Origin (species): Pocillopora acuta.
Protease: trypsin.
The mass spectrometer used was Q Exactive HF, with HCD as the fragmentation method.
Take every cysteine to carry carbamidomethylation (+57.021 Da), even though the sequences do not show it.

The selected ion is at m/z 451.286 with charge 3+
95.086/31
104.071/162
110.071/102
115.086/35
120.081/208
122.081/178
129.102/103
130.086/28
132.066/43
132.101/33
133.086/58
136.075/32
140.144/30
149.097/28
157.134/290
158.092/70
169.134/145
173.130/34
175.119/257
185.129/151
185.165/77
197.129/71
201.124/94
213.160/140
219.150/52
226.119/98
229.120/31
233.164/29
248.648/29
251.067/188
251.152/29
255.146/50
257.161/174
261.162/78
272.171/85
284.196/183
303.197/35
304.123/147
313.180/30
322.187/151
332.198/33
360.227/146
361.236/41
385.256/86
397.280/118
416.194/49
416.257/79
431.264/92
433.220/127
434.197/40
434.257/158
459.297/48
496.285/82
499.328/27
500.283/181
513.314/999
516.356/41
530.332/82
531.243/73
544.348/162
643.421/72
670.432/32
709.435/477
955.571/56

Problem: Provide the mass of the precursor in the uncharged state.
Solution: Mass (neutral) 1350.836 Da, computed as (m/z − 1.00728) × 3.

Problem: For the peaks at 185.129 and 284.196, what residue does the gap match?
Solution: The gap comes to 99.067. The residue that fits is valine (V), residue mass 99.068.

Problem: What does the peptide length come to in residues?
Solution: 12 residues long.

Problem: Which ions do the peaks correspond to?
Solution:
y4 513.314
y6 709.435
a2 157.134
y1 175.119
imm F 120.081
b3 284.196
y4(2+) 257.161
b5 544.348
b2 185.129
int. VIF 360.227
int. VP-CO 169.134
int. IV 213.160
b4 397.280
int. PQ 226.119
y4-NH3 496.285
y3 416.257
int. IV-CO 185.165
b6 643.421
int. VP 197.129
y1-NH3 158.092
y8 955.571
int. VIFV 459.297
a5 516.356
y4-NH3(2+) 248.648

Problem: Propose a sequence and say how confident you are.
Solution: AIVIFVPVPQIR
Match confidence: almost certain
Next best: none

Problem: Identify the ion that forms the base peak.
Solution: The peak at m/z 513.314 belongs to y4, i.e. the last 4 residues (PQIR), charge 1+.

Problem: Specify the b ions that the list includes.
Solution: b2, b3, b4, b5 and b6.

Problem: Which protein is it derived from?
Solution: 40S ribosomal protein S7 (pdam_00024937, A0A3M6TMR9, Pocillopora damicornis), residues 58 to 69 (shared; other genes: 1).